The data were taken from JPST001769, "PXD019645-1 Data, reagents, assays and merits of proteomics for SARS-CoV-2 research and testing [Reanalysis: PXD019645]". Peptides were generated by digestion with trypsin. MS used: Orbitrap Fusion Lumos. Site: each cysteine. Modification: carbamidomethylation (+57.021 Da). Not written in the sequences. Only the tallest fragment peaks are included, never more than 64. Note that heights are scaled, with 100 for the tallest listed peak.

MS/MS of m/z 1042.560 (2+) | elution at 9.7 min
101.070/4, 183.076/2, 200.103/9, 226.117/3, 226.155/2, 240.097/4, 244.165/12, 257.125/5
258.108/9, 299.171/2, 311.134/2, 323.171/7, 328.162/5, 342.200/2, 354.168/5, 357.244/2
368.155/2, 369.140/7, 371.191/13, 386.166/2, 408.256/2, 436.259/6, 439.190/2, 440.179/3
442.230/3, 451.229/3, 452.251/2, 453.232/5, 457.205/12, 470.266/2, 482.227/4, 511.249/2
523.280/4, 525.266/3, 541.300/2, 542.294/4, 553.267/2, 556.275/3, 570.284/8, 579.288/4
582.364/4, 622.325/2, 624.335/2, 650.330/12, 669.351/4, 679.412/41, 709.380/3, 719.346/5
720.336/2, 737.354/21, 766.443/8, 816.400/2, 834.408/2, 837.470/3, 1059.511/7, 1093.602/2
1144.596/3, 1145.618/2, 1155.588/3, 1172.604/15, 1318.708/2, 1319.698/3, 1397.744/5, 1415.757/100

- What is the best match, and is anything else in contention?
  AQQELVPPQQQASPPQLPK, probability 99%

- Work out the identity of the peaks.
  101.070 = immonium Q; 183.076 = b2-NH3; 200.103 = b2; 226.117 = internal PQ; 226.155 = y2-H2O; 240.097 = internal QE-H2O; 244.165 = y2; 257.125 = internal QQ; 258.108 = internal QE; 311.134 = b3-NH3; 323.171 = internal PPQ; 328.162 = b3; 342.200 = internal ELV; 357.244 = y3; 368.155 = internal QQE-H2O; 371.191 = internal QEL; 386.166 = internal QQE; 439.190 = b4-H2O; 440.179 = b4-NH3; 451.229 = internal PPQQ; 457.205 = b4; 542.294 = a5; 553.267 = b5-NH3; 570.284 = b5; 579.288 = internal PPQQQ; 582.364 = y5; 669.351 = b6; 679.412 = y6; 766.443 = y7; 837.470 = y8; 1093.602 = y10; 1318.708 = y12; 1397.744 = y13-H2O; 1415.757 = y13

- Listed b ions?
  b2, b3, b4, b5 and b6.

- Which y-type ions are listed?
  y2, y3, y5, y6, y7, y8, y10, y12 and y13.

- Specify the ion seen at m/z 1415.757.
  Assignment for m/z 1415.757: y13, i.e. the last 13 residues (PPQQQASPPQLPK), charge 1+.

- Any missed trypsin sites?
  It has none.